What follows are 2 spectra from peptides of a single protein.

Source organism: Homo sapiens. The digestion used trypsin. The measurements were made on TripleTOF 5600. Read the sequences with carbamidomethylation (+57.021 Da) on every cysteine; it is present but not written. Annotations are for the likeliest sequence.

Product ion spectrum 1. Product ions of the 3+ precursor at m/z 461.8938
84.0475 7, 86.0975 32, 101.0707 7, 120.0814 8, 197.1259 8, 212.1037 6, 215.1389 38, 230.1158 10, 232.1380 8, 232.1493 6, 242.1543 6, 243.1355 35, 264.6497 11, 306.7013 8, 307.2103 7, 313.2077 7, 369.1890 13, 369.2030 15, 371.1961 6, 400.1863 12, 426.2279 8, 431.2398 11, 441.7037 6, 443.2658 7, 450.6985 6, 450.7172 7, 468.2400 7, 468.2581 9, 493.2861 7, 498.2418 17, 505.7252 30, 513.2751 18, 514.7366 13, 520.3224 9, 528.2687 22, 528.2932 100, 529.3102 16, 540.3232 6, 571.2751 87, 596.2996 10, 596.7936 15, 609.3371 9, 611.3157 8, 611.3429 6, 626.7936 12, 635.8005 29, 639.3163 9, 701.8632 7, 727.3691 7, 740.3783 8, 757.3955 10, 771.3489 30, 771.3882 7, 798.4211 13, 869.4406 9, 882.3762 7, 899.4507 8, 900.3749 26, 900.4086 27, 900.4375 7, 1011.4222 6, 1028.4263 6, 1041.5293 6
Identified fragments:
| m/z | ion |
|---|---|
| 232.1380 | y2 |
| 369.2030 | y3 |
| 498.2418 | y4 |
| 611.3157 | y5 |
| 771.3489 | y6 |
| 900.4086 | y7 |
| 450.6985 | y7^2+ |
| 514.7366 | y8^2+ |
| 571.2751 | y9^2+ |
| 635.8005 | y10^2+ |
| 243.1355 | b2 |
| 882.3762 | y7-H2O |
| 441.7037 | y7-H2O^2+ |
| 1011.4222 | y8-NH3 |
| 505.7252 | y8-H2O^2+ |
| 626.7936 | y10-H2O^2+ |
| 596.2996 | b5-NH3 |
| 215.1389 | a2 |
| 86.0975 | imm L/I |
| 101.0707 | imm Q |
Best hit: LELQECLEHGR
Match confidence: 99%

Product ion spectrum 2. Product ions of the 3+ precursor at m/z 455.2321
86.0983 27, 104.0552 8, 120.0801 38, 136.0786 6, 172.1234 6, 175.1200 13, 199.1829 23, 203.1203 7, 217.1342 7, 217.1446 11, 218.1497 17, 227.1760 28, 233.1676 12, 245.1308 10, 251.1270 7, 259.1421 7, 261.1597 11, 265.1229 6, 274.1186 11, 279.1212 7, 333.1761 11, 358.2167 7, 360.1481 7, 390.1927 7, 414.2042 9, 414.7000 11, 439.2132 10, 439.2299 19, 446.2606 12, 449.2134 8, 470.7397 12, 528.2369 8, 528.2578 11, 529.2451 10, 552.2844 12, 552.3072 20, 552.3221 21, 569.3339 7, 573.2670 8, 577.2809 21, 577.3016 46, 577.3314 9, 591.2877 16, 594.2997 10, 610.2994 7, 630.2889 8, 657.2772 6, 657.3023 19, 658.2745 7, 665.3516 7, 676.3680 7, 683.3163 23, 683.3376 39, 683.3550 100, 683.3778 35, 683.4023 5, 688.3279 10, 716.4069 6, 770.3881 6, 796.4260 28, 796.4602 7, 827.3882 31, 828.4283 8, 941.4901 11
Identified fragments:
| m/z | ion |
|---|---|
| 218.1497 | y2 |
| 333.1761 | y3 |
| 446.2606 | y4 |
| 577.3016 | y5 |
| 676.3680 | y6 |
| 261.1597 | b2 |
| 688.3279 | b6 |
| 573.2670 | b5-H2O |
| 233.1676 | a2 |
| 86.0983 | imm L/I |
| 104.0552 | imm M |
| 120.0801 | imm F |
Best hit: FLESNPVMIDAK
Match confidence: 99%

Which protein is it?
DNA (cytosine-5)-methyltransferase 3A (DNMT3A, Q9Y6K1).

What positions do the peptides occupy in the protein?
FLESNPVMIDAK (772-783), LELQECLEHGR (813-823).

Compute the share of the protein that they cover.
Out of 912 residues, 23; that is 3%.